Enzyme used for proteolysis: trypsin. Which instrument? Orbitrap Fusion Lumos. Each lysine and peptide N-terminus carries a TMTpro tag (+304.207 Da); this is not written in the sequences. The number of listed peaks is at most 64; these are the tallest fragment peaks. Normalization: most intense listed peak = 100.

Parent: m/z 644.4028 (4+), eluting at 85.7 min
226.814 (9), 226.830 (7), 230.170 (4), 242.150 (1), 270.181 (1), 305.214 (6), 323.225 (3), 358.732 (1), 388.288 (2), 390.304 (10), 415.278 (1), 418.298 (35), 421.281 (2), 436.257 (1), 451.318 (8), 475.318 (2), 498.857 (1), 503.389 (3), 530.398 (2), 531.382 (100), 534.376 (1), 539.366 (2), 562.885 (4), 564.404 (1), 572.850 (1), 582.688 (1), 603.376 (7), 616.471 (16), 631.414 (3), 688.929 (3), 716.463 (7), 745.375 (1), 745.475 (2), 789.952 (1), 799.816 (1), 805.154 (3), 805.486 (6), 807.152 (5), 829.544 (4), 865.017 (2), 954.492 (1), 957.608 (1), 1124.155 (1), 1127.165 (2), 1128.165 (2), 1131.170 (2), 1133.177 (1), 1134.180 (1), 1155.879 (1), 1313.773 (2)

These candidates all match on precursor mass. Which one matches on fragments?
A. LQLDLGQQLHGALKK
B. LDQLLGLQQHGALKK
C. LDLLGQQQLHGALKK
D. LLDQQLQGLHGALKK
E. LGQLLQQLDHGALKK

E. b and y ion matches: 9 for A, 10 for B, 9 for C, 11 for D and 17 for E.

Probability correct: 98%
Matched peaks: 451.318 y1+, 498.857 y3++, 534.376 y4++, 562.885 y5++, 631.414 y6++, 421.281 y6+++, 688.929 y7++, 745.475 y8++, 582.688 y10+++, 418.298 b1+, 475.318 b2+, 603.376 b3+, 716.463 b4+, 829.544 b5+, 957.608 b6+, 1313.773 b9+, 789.952 b12++, 865.017 y10-NH3++, 390.304 a1+, 242.150 int. GAL, 305.214 cleaved tag